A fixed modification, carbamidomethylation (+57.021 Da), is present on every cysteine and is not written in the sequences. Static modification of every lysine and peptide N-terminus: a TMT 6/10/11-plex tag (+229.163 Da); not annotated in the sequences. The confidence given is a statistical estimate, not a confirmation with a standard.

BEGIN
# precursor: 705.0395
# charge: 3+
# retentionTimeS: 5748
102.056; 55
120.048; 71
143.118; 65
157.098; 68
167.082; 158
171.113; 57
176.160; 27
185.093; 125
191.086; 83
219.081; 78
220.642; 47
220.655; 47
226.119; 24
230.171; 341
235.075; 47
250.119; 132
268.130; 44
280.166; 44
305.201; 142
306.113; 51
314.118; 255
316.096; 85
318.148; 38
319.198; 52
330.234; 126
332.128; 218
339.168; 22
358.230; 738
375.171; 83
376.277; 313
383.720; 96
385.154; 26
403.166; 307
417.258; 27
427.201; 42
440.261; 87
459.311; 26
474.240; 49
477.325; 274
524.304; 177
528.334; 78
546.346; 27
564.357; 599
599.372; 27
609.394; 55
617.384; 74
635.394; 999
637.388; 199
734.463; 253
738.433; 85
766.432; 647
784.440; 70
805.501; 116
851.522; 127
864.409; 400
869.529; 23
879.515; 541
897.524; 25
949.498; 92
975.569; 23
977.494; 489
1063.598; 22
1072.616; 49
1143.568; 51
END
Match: QPS[Phospho]IELPSM[Oxidation]AVASTK
Posterior probability: 99%
Not ruled out: none found
Mods: phosphorylation on S3 and oxidation on M9; Chemical formula: C83[13C]8H156N19[15N]2O31PS; Calculated mass: 2112.0944 Da; Mass error: +1.1 ppm; Share of listed intensity explained: 83%; Bonds covered: 9 of 14; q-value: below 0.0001; Protein match: Lymphocyte-specific protein 1 (Lsp1, P19973); Residues: 241-255; Protein's organism: Mus musculus; Residues whose order the peaks leave open: P2-E5, P7-M9
What each peak is: 102.056 [immonium E]; 143.118 [AV-CO internal]; 157.098 [PS-CO internal]; 167.082 [PS-H2O internal]; 171.113 [AV internal]; 185.093 [PS internal]; 191.086 [M[Oxidation]A-CO internal]; 219.081 [M[Oxidation]A internal]; 230.171 [whole tag]; 235.075 [SM[Oxidation] internal]; 306.113 [SM[Oxidation]A internal]; 314.118 [PSM[Oxidation]-H2O internal]; 318.148 [M[Oxidation]AV internal]; 330.234 [a1]; 332.128 [PSM[Oxidation] internal]; 358.230 [b1]; 376.277 [y1]; 403.166 [PSM[Oxidation]A internal]; 459.311 [y2-H2O]; 477.325 [y2]; 524.304 [b3-H3PO4]; 546.346 [y3-H2O]; 564.357 [y3]; 617.384 [y4-H2O]; 635.394 [y4]; 637.388 [b4-H3PO4]; 734.463 [y5]; 766.432 [b5-H3PO4]; 805.501 [y6]; 864.409 [b5]; 879.515 [b6-H3PO4]; 949.498 [a6]; 975.569 [y8-CH4SO]; 977.494 [b6]; 1063.598 [b8-H3PO4]; 1072.616 [y9-CH4SO]; 1143.568 [b8-H2O]

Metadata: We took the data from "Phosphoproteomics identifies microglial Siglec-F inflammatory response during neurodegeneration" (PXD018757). The sample analysed here came from Mus musculus. Sample conditions: method: TMT labelled, phosphopeptide enrichment, LC-MS/MS. For digestion, trypsin was used. Fragmentation was done with HCD.